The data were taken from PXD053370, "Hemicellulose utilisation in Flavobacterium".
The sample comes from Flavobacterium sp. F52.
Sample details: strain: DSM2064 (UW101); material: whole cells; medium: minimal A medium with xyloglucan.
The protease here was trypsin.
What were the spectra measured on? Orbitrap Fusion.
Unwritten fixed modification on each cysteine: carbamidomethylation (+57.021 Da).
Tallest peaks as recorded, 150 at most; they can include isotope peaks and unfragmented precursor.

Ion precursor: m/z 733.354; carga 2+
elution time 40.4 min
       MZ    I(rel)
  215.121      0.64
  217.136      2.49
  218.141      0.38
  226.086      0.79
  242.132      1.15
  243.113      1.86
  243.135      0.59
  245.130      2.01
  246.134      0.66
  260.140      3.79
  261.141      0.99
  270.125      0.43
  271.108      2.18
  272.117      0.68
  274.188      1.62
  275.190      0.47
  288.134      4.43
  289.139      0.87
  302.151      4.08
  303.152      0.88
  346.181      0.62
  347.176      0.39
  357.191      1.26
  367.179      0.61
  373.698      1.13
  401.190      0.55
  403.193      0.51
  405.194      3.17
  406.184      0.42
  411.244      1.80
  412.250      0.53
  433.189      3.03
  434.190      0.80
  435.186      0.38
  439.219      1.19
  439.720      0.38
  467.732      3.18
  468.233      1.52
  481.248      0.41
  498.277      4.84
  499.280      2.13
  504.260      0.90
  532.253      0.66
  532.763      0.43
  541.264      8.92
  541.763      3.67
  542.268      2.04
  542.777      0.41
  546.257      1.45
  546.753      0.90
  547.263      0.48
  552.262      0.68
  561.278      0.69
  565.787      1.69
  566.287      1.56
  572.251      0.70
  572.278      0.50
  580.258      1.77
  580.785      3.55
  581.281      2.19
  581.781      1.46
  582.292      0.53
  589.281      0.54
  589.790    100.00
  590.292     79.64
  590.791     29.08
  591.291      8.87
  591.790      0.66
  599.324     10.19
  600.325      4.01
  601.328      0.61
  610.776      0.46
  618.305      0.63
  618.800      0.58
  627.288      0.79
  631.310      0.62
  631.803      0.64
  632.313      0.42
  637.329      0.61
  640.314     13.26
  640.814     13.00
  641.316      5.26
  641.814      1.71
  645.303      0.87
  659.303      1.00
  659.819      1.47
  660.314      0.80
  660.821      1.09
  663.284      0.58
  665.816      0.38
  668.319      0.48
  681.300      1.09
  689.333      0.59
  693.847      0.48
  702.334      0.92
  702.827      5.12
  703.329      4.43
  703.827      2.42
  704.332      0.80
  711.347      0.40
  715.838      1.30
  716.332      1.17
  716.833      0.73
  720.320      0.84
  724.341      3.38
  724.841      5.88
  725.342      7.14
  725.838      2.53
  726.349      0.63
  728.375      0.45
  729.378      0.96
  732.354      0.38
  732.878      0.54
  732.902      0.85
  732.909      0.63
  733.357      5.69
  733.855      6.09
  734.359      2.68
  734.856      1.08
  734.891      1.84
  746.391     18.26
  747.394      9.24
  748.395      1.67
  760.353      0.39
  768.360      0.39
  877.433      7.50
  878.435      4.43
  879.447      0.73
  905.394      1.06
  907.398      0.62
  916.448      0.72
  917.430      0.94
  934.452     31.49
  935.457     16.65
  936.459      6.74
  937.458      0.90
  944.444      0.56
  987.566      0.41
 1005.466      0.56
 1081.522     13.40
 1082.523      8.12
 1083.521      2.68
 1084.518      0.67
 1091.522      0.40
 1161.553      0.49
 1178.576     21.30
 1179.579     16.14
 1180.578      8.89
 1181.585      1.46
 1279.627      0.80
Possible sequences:
1) WTPFGMFTSHVR, 99%
PTMs: none
Theoretical neutral mass: 1464.6972 Da
Explained intensity: 89%
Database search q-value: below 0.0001
Residues whose order the peaks leave open: V11-R12
What each peak is:
- y2, 274.188
- y3, 411.244
- y4, 498.277
- y5, 599.324
- y6, 746.391
- y6^2, 373.698
- y7, 877.433
- y7^2, 439.219
- y8, 934.452
- y8^2, 467.732
- y9, 1081.522
- y9^2, 541.264
- y10, 1178.576
- y10^2, 589.790
- y11, 1279.627
- y11^2, 640.314
- b2, 288.134
- b4, 532.253
- b6, 720.320
- y4-NH3, 481.248
- y5-NH3, 582.292
- y6-H2O, 728.375
- y8-H2O, 916.448
- y8-NH3, 917.430
- y10-NH3, 1161.553
- y10-H2O^2, 580.785
- y11-H2O^2, 631.310
- y11-NH3^2, 631.803
- b2-H2O, 270.125
- b3-H2O, 367.179
- a2, 260.140
- a3, 357.191
- a4, 504.260
- precursor-NH3^2, 724.841
- precursor^2, 733.357
- internal PF, 245.130
- internal PFG, 302.151
- internal TPFG, 403.193
- internal PFGM, 433.189
- internal PFGMF, 580.258
- internal PFGMFT, 681.300
- internal PF 13C, 246.134
- a2 13C, 261.141
- y2 13C, 275.190
- b2 13C, 289.139
- internal PFG 13C, 303.152
- y3 13C, 412.250
- internal PFGM 13C, 434.190
- y7^2 13C, 439.720
- y8^2 13C, 468.233
- y4 13C, 499.280
- y9^2 13C, 541.763
- y9^2 13C2, 542.268
- y10-H2O^2 13C, 581.281
- y10-H2O^2 13C2, 581.781
- y10^2 13C, 590.292
- y10^2 13C2, 590.791
- y10^2 13C3, 591.291
- y5 13C, 600.325
- y5 13C2, 601.328
- y11^2 13C, 640.814
- y11^2 13C2, 641.316
- y11^2 13C3, 641.814
- precursor-NH3^2 13C, 725.342
- precursor-NH3^2 13C2, 725.838
- precursor^2 13C, 733.855
- precursor^2 13C2, 734.359
- precursor^2 13C3, 734.856
- y6 13C, 747.394
- y6 13C2, 748.395
- y7 13C, 878.435
- y8 13C, 935.457
- y8 13C2, 936.459
- y8 13C3, 937.458
- y9 13C, 1082.523
- y9 13C2, 1083.521
- y9 13C3, 1084.518
- y10 13C, 1179.579
- y10 13C2, 1180.578
- y10 13C3, 1181.585